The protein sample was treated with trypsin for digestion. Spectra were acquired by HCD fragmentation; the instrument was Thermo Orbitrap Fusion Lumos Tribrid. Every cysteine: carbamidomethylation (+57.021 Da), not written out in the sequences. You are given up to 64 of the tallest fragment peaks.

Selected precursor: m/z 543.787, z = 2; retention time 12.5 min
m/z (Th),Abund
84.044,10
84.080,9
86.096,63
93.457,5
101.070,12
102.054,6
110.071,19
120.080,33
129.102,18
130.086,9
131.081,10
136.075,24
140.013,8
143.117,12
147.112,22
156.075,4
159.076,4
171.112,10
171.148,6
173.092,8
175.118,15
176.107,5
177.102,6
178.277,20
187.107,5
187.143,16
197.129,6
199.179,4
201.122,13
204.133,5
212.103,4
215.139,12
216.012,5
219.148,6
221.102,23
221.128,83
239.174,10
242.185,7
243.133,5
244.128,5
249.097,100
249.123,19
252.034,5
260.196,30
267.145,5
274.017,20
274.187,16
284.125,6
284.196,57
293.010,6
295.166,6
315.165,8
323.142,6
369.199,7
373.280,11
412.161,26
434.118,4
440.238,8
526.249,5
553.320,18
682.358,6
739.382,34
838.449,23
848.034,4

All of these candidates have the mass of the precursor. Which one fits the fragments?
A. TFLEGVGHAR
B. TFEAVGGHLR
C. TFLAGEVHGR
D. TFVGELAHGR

Option D. Counting the matched b and y ions gives 4 for A, 3 for B, 4 for C and 8 for D.

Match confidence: 99%
Ion assignments:
immonium E-H2O 84.04
immonium L/I 86.10
immonium E 102.05
immonium H 110.07
immonium F 120.08
y1 175.12
a2 221.13
b2 249.12
y3 369.20
y4 440.24
y5 553.32
y6 682.36
y7 739.38
y8 838.45